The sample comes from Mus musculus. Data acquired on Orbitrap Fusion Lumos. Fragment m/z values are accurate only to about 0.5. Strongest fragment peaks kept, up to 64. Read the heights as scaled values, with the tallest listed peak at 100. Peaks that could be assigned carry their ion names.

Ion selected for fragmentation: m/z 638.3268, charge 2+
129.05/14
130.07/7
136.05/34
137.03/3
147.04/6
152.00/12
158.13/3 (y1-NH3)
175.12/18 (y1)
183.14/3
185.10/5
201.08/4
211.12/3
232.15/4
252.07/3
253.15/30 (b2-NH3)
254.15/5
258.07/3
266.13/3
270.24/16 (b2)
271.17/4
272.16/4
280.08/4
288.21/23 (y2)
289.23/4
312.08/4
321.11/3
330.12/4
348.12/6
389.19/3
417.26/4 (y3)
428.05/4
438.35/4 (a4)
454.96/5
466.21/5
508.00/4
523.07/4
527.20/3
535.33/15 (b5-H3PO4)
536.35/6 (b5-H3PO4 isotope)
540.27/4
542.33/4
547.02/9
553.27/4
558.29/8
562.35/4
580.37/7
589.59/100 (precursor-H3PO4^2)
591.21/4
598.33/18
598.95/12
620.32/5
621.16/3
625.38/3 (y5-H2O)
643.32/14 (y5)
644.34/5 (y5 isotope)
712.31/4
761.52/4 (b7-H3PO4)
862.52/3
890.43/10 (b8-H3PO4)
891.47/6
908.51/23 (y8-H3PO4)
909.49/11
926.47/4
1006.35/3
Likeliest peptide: LRPVS[Phospho]PEEIR (near certain, 99%)
Modifications: phosphorylation on S5 | Mass error: +0.5 ppm | Share of listed intensity explained: 49% | Backbone bonds with an ion: 5 of 9 | Observed mass: 1274.639 Da | Order taken from the database: L1-R2, P3-S5, P6-E7